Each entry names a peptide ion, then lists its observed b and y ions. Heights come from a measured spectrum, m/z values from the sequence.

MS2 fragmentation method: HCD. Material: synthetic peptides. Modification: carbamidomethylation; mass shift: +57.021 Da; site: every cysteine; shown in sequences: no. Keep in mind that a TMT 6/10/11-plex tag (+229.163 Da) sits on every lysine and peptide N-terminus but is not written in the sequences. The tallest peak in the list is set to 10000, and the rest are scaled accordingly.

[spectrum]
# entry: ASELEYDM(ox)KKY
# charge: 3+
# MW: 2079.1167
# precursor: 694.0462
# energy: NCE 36
1037.499(10000) (b_7), 759.409(7363) (b_5), 517.282(6943) (b_3), 630.366(4307) (b_4), 922.472(3889) (b_6), 301.207(3472) (b_1), 539.339(3057) (y_2), 388.239(1805) (b_2)
448.802(1805) (y_3 2+), 522.320(1805) (y_4 2+), 661.365(417) (y_6 2+), 725.886(417) (y_7 2+), 782.428(417) (y_8 2+), 890.466(417) (y_10 2+), 896.597(417) (y_3), 771.400(278) (b_9 2+)

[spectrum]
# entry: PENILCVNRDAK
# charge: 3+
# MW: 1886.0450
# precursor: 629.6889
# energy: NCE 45
570.308(10000) (b_3), 447.313(5698) (y_2), 683.393(5698) (b_4), 376.276(3899) (y_1), 456.266(3201) (b_2), 796.477(2700) (b_5), 562.340(2400) (y_3), 956.507(1400) (b_6)
1091.583(1000) (y_7), 1204.667(900) (y_8), 1169.619(500) (b_8), 546.295(400) (y_7 2+), 716.401(400) (y_10 2+), 832.484(400) (y_5), 720.877(300) (b_10 2+), 931.552(300) (y_6)
1055.576(300) (b_7), 1317.751(300) (y_9), 1431.794(300) (y_10), 416.746(200) (y_5 2+), 466.280(200) (y_6 2+), 663.364(200) (b_9 2+), 780.922(200) (y_11 2+)

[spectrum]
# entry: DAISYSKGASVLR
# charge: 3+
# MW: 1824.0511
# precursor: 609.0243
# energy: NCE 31
175.119(10000) (y_1), 825.977(4614) (b_12 2+), 769.435(3845) (b_11 2+), 719.901(3462) (b_10 2+), 740.938(3269) (y_12 2+), 345.197(2886) (b_1), 648.877(2115) (y_10 2+), 416.234(1731) (b_2)
612.355(1731) (b_7 2+), 705.419(1731) (y_11 2+), 529.318(1538) (b_3), 676.385(1346) (b_9 2+), 602.362(1154) (y_6), 616.350(1154) (b_4), 605.361(961) (y_9 2+), 640.866(961) (b_8 2+)
288.203(577) (y_2), 480.314(577) (y_7 2+), 523.830(577) (y_8 2+), 387.271(385) (y_3)

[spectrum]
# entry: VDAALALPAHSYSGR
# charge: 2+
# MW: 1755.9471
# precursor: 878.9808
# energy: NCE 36
770.461(10000) (b_6), 444.266(8999) (b_2), 586.340(8198) (b_4), 874.417(8101) (y_8), 699.424(5601) (b_5), 883.545(5400) (b_7), 515.303(4399) (b_3), 1313.696(3999) (y_13)
175.119(3899) (y_1), 329.239(3701) (b_1), 1058.538(3000) (y_10), 987.501(1700) (y_9), 1171.622(1700) (y_11), 569.268(1600) (y_5), 1428.723(1600) (y_14), 706.327(1200) (y_6)
1051.635(1100) (b_9), 1242.659(1000) (y_12), 482.236(800) (y_4), 594.851(800) (b_10 2+), 319.172(700) (y_3)